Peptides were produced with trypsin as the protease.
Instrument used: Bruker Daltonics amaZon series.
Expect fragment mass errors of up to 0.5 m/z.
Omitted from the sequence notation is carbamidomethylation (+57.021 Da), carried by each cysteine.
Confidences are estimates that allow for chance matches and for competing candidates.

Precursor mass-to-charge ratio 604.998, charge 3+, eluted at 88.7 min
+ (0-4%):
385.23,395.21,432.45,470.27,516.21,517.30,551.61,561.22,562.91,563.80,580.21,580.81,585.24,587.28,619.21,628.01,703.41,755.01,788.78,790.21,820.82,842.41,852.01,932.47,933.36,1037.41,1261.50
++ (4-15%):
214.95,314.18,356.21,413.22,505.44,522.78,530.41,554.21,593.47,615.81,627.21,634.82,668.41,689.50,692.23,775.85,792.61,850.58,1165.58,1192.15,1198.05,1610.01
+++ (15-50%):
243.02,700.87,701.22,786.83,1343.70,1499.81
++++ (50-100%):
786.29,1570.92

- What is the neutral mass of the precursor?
  1811.972 Da, found by subtracting 1.00728 from the m/z and multiplying the difference by 3.

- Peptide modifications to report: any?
  None.

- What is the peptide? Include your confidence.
  IEAVGLADQVQEIDGKK
Certainty: secure
Alternatives: none found

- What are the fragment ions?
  [(243.02, "b_2+"), (314.18, "b_3+"), (395.21, "b_4-H2O+"), (413.22, "b_4+"), (470.27, "b_5+"), (522.78, "y_9++"), (562.91, "b_11++"), (580.21, "y_10++"), (615.81, "y_11++"), (689.50, "y_6+"), (692.23, "y_13-H2O++ or y_13-NH3++"), (700.87, "y_13++"), (786.29, "y_15++"), (850.58, "y_16++"), (1343.70, "y_12+"), (1499.81, "y_14+"), (1570.92, "y_15+")]